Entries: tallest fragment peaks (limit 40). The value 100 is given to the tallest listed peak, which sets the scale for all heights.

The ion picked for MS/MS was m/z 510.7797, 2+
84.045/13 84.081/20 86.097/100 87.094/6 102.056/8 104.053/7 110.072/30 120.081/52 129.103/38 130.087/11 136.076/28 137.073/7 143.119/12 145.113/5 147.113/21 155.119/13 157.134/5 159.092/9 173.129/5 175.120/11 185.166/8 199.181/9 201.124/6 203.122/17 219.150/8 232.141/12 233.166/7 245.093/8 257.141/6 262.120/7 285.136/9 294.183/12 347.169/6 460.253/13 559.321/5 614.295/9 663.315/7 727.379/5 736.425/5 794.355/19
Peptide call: HFTDIIFK (98%)
Modifications: none | Molecular formula: C50H73N11O12 | Precursor mass error: +0.8 ppm | Matched intensity: 55% | Cleavages seen: 4 of 7
Assignments:
84.045/13[?] 84.081/20[immonium K-NH3] 86.097/100[immonium L/I] 87.094/6[?] 102.056/8[?] 104.053/7[?] 110.072/30[immonium H] 120.081/52[immonium F] 129.103/38[y1-H2O] 130.087/11[y1-NH3] 136.076/28[?] 137.073/7[?] 143.119/12[?] 145.113/5[?] 147.113/21[y1] 155.119/13[?] 157.134/5[?] 159.092/9[?] 173.129/5[?] 175.120/11[?] 185.166/8[?] 199.181/9[?] 201.124/6[?] 203.122/17[?] 219.150/8[?] 232.141/12[?] 233.166/7[?] 245.093/8[?] 257.141/6[a2] 262.120/7[?] 285.136/9[b2] 294.183/12[y2] 347.169/6[?] 460.253/13[?] 559.321/5[?] 614.295/9[b5] 663.315/7[?] 727.379/5[b6] 736.425/5[y6] 794.355/19[?]

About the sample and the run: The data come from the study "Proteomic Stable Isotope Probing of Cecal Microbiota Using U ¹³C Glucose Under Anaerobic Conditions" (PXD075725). Proteomic stable isotope probing was used to identify active members of mouse cecal microbiota that assimilate carbon from glucose. Cecal microbiota were incubated anaerobically in deoxygenated M9 medium with 100% U-13C glucose, and proteins were analysed by metaproteomics to measure 13C incorporation. Experimental condition: organism: mouse cecal microbiota; treatment: 100% U-13C glucose labelling; medium: deoxygenated M9 medium with 0.3 g/L sodium thioglycolate; setting: anaerobic incubation. Enzyme: trypsin. Fragment spectra were generated by HCD and measured on Orbitrap Fusion Lumos.